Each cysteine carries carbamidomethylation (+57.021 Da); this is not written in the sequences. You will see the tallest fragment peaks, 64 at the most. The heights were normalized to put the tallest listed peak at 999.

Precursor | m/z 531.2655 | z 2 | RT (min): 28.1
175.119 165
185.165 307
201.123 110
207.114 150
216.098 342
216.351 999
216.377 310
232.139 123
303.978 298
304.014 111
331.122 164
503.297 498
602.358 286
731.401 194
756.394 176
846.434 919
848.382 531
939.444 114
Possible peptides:
  SQDEVSAIGR	confident, 99%
Modifications: none; Elemental formula: C42H72N14O18; Theoretical neutral mass: 1060.5149 Da; Matched intensity: 46%; Backbone bonds with an ion: 6 of 9; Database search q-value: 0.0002; Source protein: Iron-sulfur cluster co-chaperone protein HscB (hscb, B0V1J6); Location: 208-217; Measured neutral mass: 1060.516 Da; Order not shown by the fragments: S1-Q2, S6-I8
What each peak is: y(1) at 175.119; b(2) at 216.098; y(2) at 232.139; b(3) at 331.122; y(5) at 503.297; y(6) at 602.358; y(7) at 731.401; y(8) at 846.434

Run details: The sample is from Danio rerio. The sample: material: photoreceptor outer segments (retina); genotype: bbs1 knockout; time: adult, 5 months; extract: sucrose gradient enriched outer segments. The protein sample was treated with trypsin for digestion. The fragmentation method was HCD, and the measurements were made on Q Exactive HF.